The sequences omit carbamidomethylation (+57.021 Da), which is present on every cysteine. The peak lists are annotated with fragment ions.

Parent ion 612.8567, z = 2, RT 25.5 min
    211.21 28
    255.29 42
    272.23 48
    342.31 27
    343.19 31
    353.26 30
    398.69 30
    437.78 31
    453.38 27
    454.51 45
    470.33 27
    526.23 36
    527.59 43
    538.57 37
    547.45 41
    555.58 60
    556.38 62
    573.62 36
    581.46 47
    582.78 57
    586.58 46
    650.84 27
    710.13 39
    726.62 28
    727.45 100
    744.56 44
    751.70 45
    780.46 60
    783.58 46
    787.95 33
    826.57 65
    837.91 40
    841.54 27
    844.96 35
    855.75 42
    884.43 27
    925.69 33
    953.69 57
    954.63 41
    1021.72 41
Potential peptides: none found

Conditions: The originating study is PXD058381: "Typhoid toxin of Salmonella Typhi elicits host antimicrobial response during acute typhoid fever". The analysed material came from Homo sapiens. Plasma proteomics of human participants challenged with wild-type toxigenic or toxin-negative Salmonella Typhi, compared with uninfected baseline samples. The study asks which host proteins are released in response to typhoid toxin during bacteraemia. Sample conditions: material: blood plasma, immunodepleted of 14 abundant proteins. Protease used: trypsin. Data were collected with CID fragmentation on LTQ Orbitrap Elite. Fragment m/z values are accurate only to about 0.5.